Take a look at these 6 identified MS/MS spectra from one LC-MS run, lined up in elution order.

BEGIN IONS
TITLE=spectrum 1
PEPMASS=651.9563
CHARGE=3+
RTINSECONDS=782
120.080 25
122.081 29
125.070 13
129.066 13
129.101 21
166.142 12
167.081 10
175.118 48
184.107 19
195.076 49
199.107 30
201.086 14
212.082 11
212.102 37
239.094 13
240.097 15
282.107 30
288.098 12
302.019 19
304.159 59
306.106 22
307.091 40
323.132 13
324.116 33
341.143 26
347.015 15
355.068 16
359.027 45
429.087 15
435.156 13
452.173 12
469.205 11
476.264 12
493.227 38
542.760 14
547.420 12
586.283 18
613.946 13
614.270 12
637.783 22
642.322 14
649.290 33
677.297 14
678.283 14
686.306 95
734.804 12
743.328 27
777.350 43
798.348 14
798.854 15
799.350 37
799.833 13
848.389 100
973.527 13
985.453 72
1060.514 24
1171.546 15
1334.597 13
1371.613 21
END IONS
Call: NPEQNPCSVHAQCIEER
Confidence in the match: 0.99
Annotated peaks: y1 +R 175.118 | y2 +E 304.159 | y5 +CIE 649.290 | y6 +Q 777.350 | y7 +A 848.389 | y8 +H 985.453 | y8++ 493.227 | y9++ +V 542.760 | y10 +S 1171.546 | y10++ 586.283 | y11++ +C 637.783 | y12 +P 1371.613 | y12++ 686.306 | y13++ +N 743.328 | b2 +NP 212.102 | b3 +E 341.143 | b4 +Q 469.205 | y12-H2O++ 677.297 | y14-H2O++ 798.348 | y14-NH3++ 798.854 | b2-NH3 195.076 | b3-H2O 323.132 | b3-NH3 324.116 | b4-NH3 452.173 | a2 184.107 | internal PCS 288.098

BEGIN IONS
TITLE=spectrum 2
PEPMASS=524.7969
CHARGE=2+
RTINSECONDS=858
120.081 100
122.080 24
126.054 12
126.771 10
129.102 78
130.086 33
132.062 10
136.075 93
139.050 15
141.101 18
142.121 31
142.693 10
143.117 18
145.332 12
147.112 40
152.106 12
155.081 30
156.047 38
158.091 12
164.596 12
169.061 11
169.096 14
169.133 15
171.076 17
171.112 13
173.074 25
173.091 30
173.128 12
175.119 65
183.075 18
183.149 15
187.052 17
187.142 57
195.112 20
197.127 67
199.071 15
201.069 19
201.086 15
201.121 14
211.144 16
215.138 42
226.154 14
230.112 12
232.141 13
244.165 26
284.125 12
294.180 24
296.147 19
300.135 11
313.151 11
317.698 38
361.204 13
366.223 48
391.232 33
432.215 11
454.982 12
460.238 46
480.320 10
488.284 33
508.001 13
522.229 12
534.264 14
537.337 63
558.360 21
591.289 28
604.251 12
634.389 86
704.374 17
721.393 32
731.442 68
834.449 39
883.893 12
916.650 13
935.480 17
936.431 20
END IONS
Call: ITCPPPPVPK
Confidence in the match: 0.99
Annotated peaks: y1 +K 147.112 | y2 +P 244.165 | y5 +PPV 537.337 | y6 +P 634.389 | y6++ 317.698 | y7 +P 731.442 | y7++ 366.223 | y8 +C 834.449 | b2 +IT 215.138 | y1-H2O 129.102 | y1-NH3 130.086 | y2-H2O 226.154 | b2-H2O 197.127 | b3-H2O 300.135 | b6-H2O 591.289 | a2 187.142 | internal PPV 294.180 | internal PPPV 391.232 | internal PPPPV 488.284

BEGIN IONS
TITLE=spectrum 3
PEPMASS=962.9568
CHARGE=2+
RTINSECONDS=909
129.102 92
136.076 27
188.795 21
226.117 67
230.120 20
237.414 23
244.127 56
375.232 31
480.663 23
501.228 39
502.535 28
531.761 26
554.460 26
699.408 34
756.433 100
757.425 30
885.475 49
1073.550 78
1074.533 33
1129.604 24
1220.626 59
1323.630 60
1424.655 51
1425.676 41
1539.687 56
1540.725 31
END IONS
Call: AADKDTCFSTEGPNLVTR
Confidence in the match: 0.99
Annotated peaks: y3 +VTR 375.232 | y6 +PNL 699.408 | y7 +G 756.433 | y8 +E 885.475 | y10 +ST 1073.550 | y11 +F 1220.626 | y12 +C 1323.630 | y14 +DT 1539.687 | b5 501.228 | internal DK 244.127

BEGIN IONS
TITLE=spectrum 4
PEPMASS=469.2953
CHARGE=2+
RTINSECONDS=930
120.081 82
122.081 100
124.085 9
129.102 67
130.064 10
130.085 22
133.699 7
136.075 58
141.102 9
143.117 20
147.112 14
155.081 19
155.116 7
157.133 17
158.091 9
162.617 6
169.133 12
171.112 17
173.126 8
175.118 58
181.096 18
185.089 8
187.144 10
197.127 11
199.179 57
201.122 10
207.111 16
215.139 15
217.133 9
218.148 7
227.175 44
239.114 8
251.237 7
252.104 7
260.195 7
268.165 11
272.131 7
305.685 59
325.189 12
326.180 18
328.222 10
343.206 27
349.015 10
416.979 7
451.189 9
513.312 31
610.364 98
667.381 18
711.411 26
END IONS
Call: LLTPGLPAR
Confidence in the match: 0.98
Annotated peaks: y1 +R 175.118 | y3 +PA 343.206 | y5 +GL 513.312 | y6 +P 610.364 | y6++ 305.685 | y7 +T 711.411 | b2 +LL 227.175 | b3 +T 328.222 | y1-NH3 158.091 | y3-NH3 326.180 | a2 199.179 | internal PGL 268.165

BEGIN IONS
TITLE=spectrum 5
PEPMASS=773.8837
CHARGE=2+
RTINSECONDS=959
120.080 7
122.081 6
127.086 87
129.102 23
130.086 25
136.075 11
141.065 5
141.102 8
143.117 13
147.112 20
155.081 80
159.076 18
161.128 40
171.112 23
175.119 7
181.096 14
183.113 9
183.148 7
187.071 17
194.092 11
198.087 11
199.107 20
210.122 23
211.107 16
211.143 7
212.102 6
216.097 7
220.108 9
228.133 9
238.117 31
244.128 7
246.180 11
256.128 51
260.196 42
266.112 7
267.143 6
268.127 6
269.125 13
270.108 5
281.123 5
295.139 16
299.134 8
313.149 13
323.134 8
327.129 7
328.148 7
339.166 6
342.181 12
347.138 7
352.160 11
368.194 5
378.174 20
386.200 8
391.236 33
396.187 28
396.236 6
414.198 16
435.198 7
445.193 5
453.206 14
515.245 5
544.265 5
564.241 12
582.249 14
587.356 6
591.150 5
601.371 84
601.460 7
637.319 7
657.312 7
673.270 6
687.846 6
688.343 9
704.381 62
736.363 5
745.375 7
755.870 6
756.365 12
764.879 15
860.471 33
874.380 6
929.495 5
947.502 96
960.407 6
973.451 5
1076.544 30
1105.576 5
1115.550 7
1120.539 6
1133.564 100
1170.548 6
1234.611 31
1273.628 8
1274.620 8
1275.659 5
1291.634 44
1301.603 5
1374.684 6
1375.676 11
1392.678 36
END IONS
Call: GPTSQESQLNAMKR
Confidence in the match: 0.98
Annotated peaks: y1 +R 175.119 | y7 860.471 | y8 +S 947.502 | y9 +E 1076.544 | y11 +SQ 1291.634 | y12 +T 1392.678 | y13++ +P 745.375 | b2 +GP 155.081 | b3 +T 256.128 | y8-H2O 929.495 | y11-H2O 1273.628 | y11-H2O++ 637.319 | y12-H2O++ 687.846 | y13-H2O++ 736.363 | b3-H2O 238.117 | b5-H2O 453.206 | b6-H2O 582.249 | a2 127.086 | a3 228.133 | precursor-H2O++ 764.879 | internal PTSQ 414.198 | y12-H2O++ 13C 688.343

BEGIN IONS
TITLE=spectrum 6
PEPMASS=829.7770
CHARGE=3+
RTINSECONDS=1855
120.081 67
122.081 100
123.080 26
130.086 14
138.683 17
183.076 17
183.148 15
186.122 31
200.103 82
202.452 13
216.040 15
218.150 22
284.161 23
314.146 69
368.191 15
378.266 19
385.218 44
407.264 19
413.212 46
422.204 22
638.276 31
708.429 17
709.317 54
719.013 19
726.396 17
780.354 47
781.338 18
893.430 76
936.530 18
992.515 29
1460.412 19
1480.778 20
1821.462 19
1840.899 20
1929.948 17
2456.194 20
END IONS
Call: AQNVPLPVSTLVEFVIAATDCTAK
Confidence in the match: 0.90
Annotated peaks: y2 +AK 218.150 | y4 +CT 422.204 | y6 +TD 638.276 | y7 +A 709.317 | y8 +A 780.354 | y9 +I 893.430 | y10 +V 992.515 | y14 1480.778 | b2 +AQ 200.103 | b3 +N 314.146 | b4 +V 413.212 | y1-NH3 130.086 | b2-NH3 183.076 | a4 385.218 | internal PVS 284.161 | internal VPLP 407.264 | Imm-F 120.081

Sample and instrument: This sample is of Mus musculus origin. For digestion, trypsin was used. Acquisition details: instrument Q Exactive, fragmentation HCD.